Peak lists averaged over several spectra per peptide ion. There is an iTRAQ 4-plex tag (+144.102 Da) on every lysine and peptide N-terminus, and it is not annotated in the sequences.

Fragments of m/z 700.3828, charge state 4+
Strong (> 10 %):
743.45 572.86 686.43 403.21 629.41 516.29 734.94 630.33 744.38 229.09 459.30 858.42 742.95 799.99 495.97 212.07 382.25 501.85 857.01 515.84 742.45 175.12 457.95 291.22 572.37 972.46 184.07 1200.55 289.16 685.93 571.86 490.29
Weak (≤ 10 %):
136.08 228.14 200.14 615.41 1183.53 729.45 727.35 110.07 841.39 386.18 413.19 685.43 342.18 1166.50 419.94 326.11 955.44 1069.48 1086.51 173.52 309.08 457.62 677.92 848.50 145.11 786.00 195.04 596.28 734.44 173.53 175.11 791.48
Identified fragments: 145.11 intact tag, 175.12 y1+, 200.14 internal NI-CO, 228.14 internal NI, 229.09 internal NN, 289.16 y2+, 342.18 internal NNI, 382.25 b6+++, 386.18 y3-NH3+, 403.21 y3+, 419.94 b7+++, 457.95 b8+++, 459.30 b4++, 495.97 b9+++, 515.84 b5++, 516.29 y4+, 572.86 b6++, 629.41 b7++, 630.33 y5+, 677.92 b8-NH3++, 686.43 b8++, 727.35 y6-NH3+, 734.94 b9-NH3++, 743.45 b9++, 744.38 y6+, 791.48 b10-NH3++, 799.99 b10++, 841.39 y7-NH3+, 848.50 b11-NH3++, 857.01 b11++, 858.42 y7+, 955.44 y8-NH3+, 972.46 y8+, 1069.48 y9-NH3+, 1086.51 y9+, 1183.53 y10-NH3+, 1200.55 y10+
Sequences that fit:
1) KKNNININNINNNNNNINNR (99%)
Modified residues: only the fixed ones
Molecular formula: C106[13C]9H196N41[15N]3O37
Theoretical neutral mass: 2797.5021 Da
Intensity explained: 75%
Backbone bonds with an ion: 16 of 19

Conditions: Sample: Plasmodium falciparum. Fragmentation = HCD.